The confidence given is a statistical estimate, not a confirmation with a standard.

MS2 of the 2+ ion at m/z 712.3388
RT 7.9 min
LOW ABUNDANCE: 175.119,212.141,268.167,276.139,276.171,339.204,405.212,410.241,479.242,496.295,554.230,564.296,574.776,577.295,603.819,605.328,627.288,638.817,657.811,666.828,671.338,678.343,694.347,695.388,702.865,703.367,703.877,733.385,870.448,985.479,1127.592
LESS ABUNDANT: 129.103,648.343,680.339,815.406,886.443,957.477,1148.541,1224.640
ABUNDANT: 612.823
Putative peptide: M[+15.9949]KYDHQSIETR 0.99
Molecular formula: C59H94N18O21S
Theoretical neutral mass: 1422.6562 Da
Precursor mass error: +4.8 ppm
Share of listed intensity explained: 29%
Source protein: Leucine--tRNA ligase (leuS, Q72CT7)
Species: Nitratidesulfovibrio vulgaris
Neutral mass: 1422.663 Da
Labelled peaks:
175.119 y1
276.171 y2
405.212 y3
605.328 y5
733.385 y6
870.448 y7
985.479 y8
1148.541 y9
574.776 y9^2+
638.817 y10^2+
276.139 b2
554.230 b4
212.141 b2-CH4SO
627.288 b5-CH4SO
680.339 parent-CH4SO^2+

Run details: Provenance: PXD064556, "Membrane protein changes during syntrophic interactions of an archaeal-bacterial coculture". Species in the dataset: Nitratidesulfovibrio vulgaris str. Hildenborough and Methanococcus maripaludis S2. The sample: material: whole cells; medium: CCMA medium, anaerobic, 37 °C; time: stationary phase. Proteins were cut into peptides with trypsin. The mass spectrometer used was Orbitrap Exploris 480, with HCD as the fragmentation method.